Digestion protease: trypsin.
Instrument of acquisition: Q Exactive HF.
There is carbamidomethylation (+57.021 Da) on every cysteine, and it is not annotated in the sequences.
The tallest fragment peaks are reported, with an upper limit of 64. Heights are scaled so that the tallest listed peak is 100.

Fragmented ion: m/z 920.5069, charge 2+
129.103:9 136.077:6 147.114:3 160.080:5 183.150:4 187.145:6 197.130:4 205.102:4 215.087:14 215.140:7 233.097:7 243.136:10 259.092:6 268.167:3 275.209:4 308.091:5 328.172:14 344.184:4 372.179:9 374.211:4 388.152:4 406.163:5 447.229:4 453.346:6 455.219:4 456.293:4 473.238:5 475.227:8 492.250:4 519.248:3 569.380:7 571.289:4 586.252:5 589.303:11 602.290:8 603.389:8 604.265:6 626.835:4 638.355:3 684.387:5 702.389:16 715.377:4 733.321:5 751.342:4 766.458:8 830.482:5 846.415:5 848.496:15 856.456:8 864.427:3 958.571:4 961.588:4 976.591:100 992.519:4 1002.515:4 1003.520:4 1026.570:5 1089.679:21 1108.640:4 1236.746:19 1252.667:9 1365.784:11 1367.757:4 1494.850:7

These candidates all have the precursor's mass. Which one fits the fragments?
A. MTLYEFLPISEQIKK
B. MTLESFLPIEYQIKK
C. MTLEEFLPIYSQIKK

MTLEEFLPIYSQIKK (C).

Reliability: confident, 99%
Marked peaks:
- 129.103: y1-H2O
- 136.077: Y immonium
- 147.114: y1
- 187.145: TL-CO internal
- 197.130: TL-H2O internal
- 205.102: a2
- 215.087: b2-H2O
- 215.140: TL internal
- 233.097: b2
- 243.136: LE internal
- 275.209: y2
- 328.172: b3-H2O
- 344.184: TLE internal
- 372.179: LEE internal
- 374.211: PIY internal
- 388.152: EEF-H2O internal
- 406.163: EEF internal
- 447.229: a4
- 475.227: b4
- 492.250: IYSQ internal
- 519.248: LEEF internal
- 586.252: b5-H2O
- 589.303: PIYSQ internal
- 603.389: y5
- 604.265: b5
- 702.389: PIYSQI internal
- 733.321: b6-H2O
- 751.342: b6
- 766.458: y6
- 846.415: b7-H2O
- 864.427: b7
- 958.571: y8-H2O
- 976.591: y8
- 1089.679: y9
- 1236.746: y10
- 1365.784: y11
- 1494.850: y12
Likely interfering peptide: LATLDLAENHLTAFPEGLGDDLPALR [z=3] - y5 569.380, y8 856.456, y10 1026.570, y12 1252.667